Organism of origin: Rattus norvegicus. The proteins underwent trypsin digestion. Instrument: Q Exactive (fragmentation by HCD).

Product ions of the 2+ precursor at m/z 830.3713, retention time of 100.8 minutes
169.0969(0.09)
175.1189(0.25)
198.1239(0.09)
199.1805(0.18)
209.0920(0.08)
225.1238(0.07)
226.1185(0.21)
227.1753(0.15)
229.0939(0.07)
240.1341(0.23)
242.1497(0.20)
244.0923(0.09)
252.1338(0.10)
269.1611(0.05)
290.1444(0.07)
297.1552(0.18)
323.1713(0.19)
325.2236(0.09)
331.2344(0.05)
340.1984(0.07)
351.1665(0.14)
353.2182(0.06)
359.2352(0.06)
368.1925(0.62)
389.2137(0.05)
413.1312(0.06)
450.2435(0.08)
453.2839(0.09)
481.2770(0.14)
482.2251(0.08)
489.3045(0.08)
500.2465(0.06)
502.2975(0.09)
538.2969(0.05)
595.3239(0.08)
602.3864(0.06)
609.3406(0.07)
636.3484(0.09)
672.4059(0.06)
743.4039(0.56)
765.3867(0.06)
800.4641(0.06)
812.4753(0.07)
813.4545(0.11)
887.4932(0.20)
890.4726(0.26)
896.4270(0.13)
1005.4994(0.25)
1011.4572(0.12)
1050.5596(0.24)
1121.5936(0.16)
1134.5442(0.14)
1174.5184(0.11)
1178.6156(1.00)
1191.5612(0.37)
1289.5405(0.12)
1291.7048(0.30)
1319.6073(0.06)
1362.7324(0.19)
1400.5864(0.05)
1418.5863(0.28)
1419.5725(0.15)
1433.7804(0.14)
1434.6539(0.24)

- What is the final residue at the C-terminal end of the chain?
  Arginine, symbol R.

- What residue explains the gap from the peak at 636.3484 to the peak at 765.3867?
  With a residue mass of 129.0426, glutamate (E) matches the gap of 129.0383.

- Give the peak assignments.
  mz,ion
175.1189,y1
450.2435,y3
636.3484,y5
765.3867,y6
896.4270,y7
1011.4572,y8
1174.5184,y9
1289.5405,y10
1418.5863,y11
242.1497,b2
1400.5864,y11-H2O
225.1238,b2-NH3

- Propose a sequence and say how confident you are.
  LQEDYDMESVFQR (firm, 99%)
Likely interfering peptide: ILDQGEDFPASELAR, 2+, precursor 830.91. Ions: b2 227.1753, y7 743.4039, y8 890.4726, y9 1005.4994, y10 1134.5442, y11 1191.5612, y13 1434.6539